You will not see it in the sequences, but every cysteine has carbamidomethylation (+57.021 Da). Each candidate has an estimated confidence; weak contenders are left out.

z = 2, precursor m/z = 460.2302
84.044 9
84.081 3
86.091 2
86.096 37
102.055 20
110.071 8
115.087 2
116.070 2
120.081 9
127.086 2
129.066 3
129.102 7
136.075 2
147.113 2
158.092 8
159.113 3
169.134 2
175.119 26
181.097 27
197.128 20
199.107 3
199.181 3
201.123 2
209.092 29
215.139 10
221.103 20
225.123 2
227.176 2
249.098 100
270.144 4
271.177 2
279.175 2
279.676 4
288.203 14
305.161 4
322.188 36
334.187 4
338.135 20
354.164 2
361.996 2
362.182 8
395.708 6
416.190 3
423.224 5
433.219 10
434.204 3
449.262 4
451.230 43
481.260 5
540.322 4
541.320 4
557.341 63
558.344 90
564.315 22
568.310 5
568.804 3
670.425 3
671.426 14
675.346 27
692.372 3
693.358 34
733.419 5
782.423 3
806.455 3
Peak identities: 175.119 y1 +R; 322.188 y2 +F; 451.230 y3 +E; 564.315 y4 +I; 693.358 y5 +E; 395.708 y6^2 +P; 158.092 y1-NH3; 305.161 y2-NH3; 433.219 y3-H2O; 434.204 y3-NH3; 675.346 y5-H2O; 209.092 b2-H2O; 338.135 b3-H2O; 102.055 a1; 199.107 a2; 84.044 imm(E-H2O); 86.096 imm(L/I); 120.081 imm(F)
Candidate: EPEIEFR
Posterior probability: 0.99
Mods: none | Elemental formula: C41H62N10O14 | Mass error: +1.2 ppm | Intensity explained: 42% | Precursor neutral mass: 918.446 Da | Residues the ladder does not order: none

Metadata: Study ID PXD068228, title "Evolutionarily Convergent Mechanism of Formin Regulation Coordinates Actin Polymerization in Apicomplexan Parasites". Sample source (organism): Toxoplasma gondii ME49. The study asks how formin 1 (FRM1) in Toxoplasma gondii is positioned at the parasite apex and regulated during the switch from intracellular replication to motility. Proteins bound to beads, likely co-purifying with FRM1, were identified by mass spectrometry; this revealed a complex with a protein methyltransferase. Sample details: strain: ME49; extract: in-gel tryptic digest. Digestion protease: trypsin. Instrument for these spectra: Orbitrap Eclipse.